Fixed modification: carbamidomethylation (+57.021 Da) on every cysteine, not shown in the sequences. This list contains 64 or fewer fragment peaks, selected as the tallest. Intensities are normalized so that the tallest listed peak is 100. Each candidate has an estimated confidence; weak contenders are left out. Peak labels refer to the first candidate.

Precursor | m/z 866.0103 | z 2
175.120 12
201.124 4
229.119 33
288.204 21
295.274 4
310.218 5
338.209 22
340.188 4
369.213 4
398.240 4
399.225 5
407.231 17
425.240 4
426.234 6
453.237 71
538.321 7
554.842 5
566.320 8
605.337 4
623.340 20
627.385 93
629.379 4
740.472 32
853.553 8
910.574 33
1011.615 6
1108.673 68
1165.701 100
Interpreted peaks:
mz,ion
175.120,y1
201.124,ID-CO internal
229.119,ID internal
288.204,y2
310.218,a3
338.209,b3
340.188,PLE internal
369.213,LGPT internal
399.225,IDLG internal
425.240,a4
453.237,b4
554.842,y10 2+
566.320,b5
605.337,b6-H2O
623.340,b6
627.385,y5
740.472,y6
853.553,y7
910.574,y8
1011.615,y9
1108.673,y10
1165.701,y11
Best match: (pyro)-QLIDLGPTGLLPLEIR [confident, 99%]
Modified residues: cyclisation to pyroglutamate on the N-terminus; Theoretical neutral mass: 1729.9978 Da; Matched intensity: 93%; Bonds covered: 11 of 15; Order not fixed by the main ion series: Q1-I3, P12-E14

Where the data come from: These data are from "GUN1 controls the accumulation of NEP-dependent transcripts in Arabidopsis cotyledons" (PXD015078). The sample was sourced from Arabidopsis thaliana. The protease used was trypsin. Tandem mass spectra were obtained on Q Exactive.